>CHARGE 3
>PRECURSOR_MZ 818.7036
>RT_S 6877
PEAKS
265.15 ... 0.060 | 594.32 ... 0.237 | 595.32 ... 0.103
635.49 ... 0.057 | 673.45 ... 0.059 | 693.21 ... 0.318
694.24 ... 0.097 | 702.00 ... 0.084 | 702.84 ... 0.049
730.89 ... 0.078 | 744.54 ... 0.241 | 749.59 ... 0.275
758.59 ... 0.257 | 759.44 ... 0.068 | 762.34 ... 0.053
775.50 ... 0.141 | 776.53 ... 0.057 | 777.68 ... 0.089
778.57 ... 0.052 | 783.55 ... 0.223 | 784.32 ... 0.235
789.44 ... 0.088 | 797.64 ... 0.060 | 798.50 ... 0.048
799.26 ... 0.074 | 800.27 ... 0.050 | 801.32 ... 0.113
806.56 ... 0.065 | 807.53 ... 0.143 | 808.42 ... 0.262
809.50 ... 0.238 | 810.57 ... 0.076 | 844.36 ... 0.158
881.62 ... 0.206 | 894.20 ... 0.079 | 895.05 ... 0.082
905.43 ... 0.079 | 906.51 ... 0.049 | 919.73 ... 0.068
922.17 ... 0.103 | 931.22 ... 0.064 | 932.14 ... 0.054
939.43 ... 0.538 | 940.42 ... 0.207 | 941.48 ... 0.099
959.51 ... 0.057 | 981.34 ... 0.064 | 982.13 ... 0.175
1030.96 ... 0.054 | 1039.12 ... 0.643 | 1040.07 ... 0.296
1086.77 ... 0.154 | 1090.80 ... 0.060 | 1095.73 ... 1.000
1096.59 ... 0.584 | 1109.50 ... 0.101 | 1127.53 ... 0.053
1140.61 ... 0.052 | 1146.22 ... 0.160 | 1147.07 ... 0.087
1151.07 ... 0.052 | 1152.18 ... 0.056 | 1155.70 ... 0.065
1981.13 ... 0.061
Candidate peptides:
1. YTIDC(pam)THPVEDGIMDVGNFEK (prob. 0.90)
PTMs: propionamide on C5 | Chemical formula: C106H160N26O37S2 | Calculated mass: 2453.0879 Da | Mass error: +0.4 ppm | Intensity explained: 57% | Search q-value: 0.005 | Observed mass: 2453.089 Da | Stretches of unproven order: C5-T6, P8-D11, N18-K21
Fragment annotation:
  265.15 b2+
  594.32 y5+
  595.32 y5+ 13C
  673.45 b11++
  693.21 y6+ or y18+++
  702.00 b12++
  730.89 y19+++
  749.59 b13-H2O++
  758.59 b13++
  775.50 y14++
  808.42 y7+
  844.36 y15++
  881.62 b15++
  905.43 b7+
  906.51 b7+ 13C
  922.17 b16-H2O++
  931.22 b16++
  939.43 y8+
  940.42 y8+ 13C
  959.51 b17++
  981.34 y17++
  1039.12 y18++
  1086.77 y19-H2O++
  1095.73 y19++
  1109.50 y10+
  1146.22 y20++

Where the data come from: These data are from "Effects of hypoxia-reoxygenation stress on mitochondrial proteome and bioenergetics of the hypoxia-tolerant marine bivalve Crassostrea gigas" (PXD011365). Sample from Magallana gigas. Recorded for this sample: material: gill mitochondria; extract: phosphoprotein-enriched mitochondrial proteins. The peptides come from proteins digested with trypsin. The spectra were recorded with CID fragmentation. Fragment tolerance: 0.5 m/z.